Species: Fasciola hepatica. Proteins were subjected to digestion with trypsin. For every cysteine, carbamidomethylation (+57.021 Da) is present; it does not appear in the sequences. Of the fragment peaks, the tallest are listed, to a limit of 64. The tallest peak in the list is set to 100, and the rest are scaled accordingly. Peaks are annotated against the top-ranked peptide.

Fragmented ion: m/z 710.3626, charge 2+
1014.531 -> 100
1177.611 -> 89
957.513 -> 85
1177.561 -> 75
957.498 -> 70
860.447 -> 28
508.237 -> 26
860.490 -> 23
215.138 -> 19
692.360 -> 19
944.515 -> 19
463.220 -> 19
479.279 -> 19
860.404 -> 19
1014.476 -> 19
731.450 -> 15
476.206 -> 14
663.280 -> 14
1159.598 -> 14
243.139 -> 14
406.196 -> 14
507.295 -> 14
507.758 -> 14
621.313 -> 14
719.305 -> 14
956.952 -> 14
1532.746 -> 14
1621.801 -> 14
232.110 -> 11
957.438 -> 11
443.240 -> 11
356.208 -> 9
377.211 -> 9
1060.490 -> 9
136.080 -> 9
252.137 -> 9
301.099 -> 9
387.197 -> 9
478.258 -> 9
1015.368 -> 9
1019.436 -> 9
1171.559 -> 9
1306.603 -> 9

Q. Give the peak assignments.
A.
  508.237 y4
  692.360 y6
  860.447 y8
  957.513 y9
  1014.531 y10
  1177.611 y11
  243.139 b2
  406.196 b3
  463.220 b4
  1159.598 y11-H2O
  215.138 a2
  252.137 GPP internal

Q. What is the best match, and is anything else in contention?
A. IEYGPPAALMETK
Estimated confidence: 0.99

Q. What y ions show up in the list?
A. y4, y6, y8, y9, y10 and y11.

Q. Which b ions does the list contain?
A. b2, b3 and b4.